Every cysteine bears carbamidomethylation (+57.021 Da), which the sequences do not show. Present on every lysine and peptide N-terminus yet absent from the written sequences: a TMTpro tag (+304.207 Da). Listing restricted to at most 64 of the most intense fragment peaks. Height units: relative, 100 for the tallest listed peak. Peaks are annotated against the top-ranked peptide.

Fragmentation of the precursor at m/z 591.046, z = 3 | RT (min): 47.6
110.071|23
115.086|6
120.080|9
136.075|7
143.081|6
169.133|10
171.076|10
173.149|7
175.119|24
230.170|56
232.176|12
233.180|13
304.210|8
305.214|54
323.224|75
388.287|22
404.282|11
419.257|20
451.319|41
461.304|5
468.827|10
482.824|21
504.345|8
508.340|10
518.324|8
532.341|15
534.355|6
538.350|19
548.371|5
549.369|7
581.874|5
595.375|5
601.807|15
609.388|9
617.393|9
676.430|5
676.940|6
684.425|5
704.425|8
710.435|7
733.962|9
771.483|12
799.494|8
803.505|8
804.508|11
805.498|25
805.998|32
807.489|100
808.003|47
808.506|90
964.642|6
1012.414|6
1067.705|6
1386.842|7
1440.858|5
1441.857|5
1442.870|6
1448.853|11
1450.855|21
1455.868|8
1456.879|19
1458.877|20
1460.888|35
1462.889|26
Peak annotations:
305.214  whole tag
419.257  b1
451.319  y1
482.824  b3²⁺
504.345  a2
532.341  b2
538.350  y2
581.874  b5²⁺
609.388  y3
617.393  b6²⁺
676.940  y7²⁺
710.435  y4
807.489  y5
964.642  b3
Candidate: NLKPTASK [99%]
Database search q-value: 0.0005; Protein match: PDZ and LIM domain protein 4 (PDLIM4, P50479); Position in protein: 234-241; Species: Homo sapiens

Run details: Derived from Homo sapiens. Digestion was done with trypsin. For these measurements the instrument was Orbitrap Exploris 480 and fragmentation was done by HCD.